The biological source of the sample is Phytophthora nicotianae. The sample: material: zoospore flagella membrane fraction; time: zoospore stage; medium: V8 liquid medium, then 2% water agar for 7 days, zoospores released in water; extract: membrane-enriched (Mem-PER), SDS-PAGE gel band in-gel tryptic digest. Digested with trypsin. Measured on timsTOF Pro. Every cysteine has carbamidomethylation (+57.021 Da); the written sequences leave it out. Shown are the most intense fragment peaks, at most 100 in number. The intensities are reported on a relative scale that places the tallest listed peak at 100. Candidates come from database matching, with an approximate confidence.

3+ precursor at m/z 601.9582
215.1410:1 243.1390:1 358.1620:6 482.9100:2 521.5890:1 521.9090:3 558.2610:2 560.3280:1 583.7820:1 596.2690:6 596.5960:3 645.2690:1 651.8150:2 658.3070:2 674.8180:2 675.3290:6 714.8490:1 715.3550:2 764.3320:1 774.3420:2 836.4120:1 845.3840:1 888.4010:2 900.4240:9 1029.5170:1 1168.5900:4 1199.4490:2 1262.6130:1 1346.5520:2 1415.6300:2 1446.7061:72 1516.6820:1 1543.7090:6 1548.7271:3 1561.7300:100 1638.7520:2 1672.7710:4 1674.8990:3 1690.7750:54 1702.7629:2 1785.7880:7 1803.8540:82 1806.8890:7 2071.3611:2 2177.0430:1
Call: IEDPSSFKPEDHFQK - highly likely
PTMs: none | Formula: C81H118N20O27 | Bond coverage: 6 of 14 | Precursor neutral mass: 1802.853 Da | Order not shown by the fragments: S6-K8, P9-K15
Fragment assignments: y13 = 1561.7300, precursor = 1803.8540, y12 = 1446.7061, y14 = 1690.7750, y7 = 900.4240, y13-H2O = 1543.7090, y11^2 = 675.3290, b3 = 358.1620, y14-H2O = 1672.7710, y12^3 = 482.9100, y10 = 1262.6130, y12-H2O^2 = 714.8490, a2 = 215.1410